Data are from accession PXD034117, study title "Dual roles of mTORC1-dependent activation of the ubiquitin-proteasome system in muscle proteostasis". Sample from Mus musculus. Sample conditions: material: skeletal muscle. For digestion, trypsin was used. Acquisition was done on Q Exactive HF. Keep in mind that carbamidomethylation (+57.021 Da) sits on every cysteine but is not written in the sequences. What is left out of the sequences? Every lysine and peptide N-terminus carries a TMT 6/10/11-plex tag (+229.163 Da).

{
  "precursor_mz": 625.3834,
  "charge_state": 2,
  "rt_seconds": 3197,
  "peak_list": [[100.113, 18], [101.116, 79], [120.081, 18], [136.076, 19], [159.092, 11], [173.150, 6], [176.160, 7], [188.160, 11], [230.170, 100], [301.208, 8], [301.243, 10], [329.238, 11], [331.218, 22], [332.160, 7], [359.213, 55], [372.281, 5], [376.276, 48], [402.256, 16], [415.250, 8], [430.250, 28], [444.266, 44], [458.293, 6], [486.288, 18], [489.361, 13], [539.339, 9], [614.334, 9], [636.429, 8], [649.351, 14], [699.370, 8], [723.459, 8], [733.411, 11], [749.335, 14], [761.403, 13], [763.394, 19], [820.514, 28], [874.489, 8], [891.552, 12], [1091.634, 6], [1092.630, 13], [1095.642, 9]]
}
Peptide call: EAPSFIK
Estimated probability: 98%
Modifications: only the fixed ones; Calculated mass: 1248.7484 Da; Mass error: +3.1 ppm; Bonds covered: 6 of 6; Observed mass: 1248.752 Da; Order taken from the database: none
Peak annotations:
  376.276 y1
  489.361 y2
  636.429 y3
  723.459 y4
  820.514 y5
  891.552 y6
  359.213 b1
  430.250 b2
  614.334 b4
  761.403 b5
  874.489 b6
  331.218 a1
  402.256 a2
  733.411 a5
  332.160 int. PSF
  120.081 F immonium
  230.170 intact tag